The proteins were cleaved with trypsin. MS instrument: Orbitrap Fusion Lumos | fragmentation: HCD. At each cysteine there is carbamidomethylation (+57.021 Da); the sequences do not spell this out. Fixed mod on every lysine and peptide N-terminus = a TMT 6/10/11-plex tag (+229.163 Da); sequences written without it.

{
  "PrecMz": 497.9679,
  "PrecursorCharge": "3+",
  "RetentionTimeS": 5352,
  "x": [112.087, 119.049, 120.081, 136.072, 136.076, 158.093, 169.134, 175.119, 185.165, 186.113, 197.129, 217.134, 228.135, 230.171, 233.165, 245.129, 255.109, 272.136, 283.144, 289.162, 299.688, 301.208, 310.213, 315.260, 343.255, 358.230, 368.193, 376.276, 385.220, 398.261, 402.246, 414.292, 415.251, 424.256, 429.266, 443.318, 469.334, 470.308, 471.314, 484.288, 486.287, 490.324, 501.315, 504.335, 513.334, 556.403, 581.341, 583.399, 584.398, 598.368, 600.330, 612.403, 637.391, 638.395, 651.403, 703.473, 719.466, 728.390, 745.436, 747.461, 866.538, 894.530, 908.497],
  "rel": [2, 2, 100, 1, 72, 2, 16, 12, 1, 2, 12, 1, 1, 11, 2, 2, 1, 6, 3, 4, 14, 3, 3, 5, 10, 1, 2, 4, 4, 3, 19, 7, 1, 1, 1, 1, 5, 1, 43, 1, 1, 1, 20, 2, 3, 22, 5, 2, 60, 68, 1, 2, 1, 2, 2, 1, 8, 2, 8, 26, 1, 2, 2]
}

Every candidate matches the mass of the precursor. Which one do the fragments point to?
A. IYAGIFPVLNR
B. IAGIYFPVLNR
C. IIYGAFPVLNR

B

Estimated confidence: 99%
Interpreted peaks:
| m/z | ion |
|---|---|
| 120.081 | immonium F |
| 136.076 | immonium Y |
| 598.368 | y5 |
| 584.398 | b4 |
| 471.314 | b3 |
| 747.461 | b5 |
| 556.403 | a4 |
| 501.315 | y4 |
| 402.246 | y3 |
| 169.134 | int(PV-CO) |
| 299.688 | y5++ |
| 197.129 | int(PV) |
| 175.119 | y1 |
| 230.171 | intact tag |
| 343.255 | b1 |
| 745.436 | y6 |
| 719.466 | a5 |
| 414.292 | b2 |
| 272.136 | y2-NH3 |
| 315.260 | a1 |
| 581.341 | y5-NH3 |
| 385.220 | y3-NH3 |
| 289.162 | y2 |
| 310.213 | int(PVL) |
| 908.497 | y7 |
| 894.530 | b6 |
| 158.093 | y1-NH3 |
| 112.087 | immonium R-NH3 |
| 245.129 | int(FP) |
| 866.538 | a6 |
| 424.256 | int(PVLN) |
| 228.135 | int(LN) |
| 443.318 | a3 |
| 217.134 | int(FP-CO) |
| 484.288 | y4-NH3 |